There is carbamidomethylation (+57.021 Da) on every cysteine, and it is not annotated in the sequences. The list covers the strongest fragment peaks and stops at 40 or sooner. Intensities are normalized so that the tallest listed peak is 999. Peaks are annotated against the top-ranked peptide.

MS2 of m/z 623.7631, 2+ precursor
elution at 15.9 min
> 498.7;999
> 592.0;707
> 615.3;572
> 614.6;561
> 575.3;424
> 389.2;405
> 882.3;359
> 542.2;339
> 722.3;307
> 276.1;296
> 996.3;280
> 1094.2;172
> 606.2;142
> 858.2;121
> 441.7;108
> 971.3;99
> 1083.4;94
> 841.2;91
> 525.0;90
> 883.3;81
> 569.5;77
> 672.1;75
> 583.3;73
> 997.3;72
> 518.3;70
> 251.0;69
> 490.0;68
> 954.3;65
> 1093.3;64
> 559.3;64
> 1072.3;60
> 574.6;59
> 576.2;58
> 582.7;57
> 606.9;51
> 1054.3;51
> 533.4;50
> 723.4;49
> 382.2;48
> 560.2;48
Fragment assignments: 276.1 y2, 389.2 y3, 518.3 y4, 575.3 y5, 722.3 y6, 882.3 y7, 441.7 y7²⁺, 996.3 y8, 498.7 y8²⁺, 1083.4 y9, 542.2 y9²⁺, 251.0 b2, 525.0 b4, 672.1 b5, 858.2 b7, 971.3 b8, 1072.3 b9, 841.2 b7-NH3, 954.3 b8-NH3, 1054.3 b9-H2O, 614.6 precursor-H2O²⁺, 576.2 y5 iso1, 723.4 y6 iso1, 883.3 y7 iso1, 997.3 y8 iso1
Best hit: YSNCM(ox)GEITR
Estimated confidence: 0.99
Runners-up: nothing close
Chemical formula: C49H79N15O19S2; Calculated mass: 1245.5118 Da; Mass error: -0.1 ppm; Bonds covered: 9 of 9; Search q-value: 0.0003; Precursor neutral mass: 1245.512 Da; Residues whose order the peaks leave open: none

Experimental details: Conditions of this sample: run type: standard; material: synthetic tryptic peptide pool. Acquisition details: instrument Orbitrap Fusion ETD, fragmentation CID. MS2 resolution: low (0.5 m/z tolerance). These are synthetic peptides, not a digest.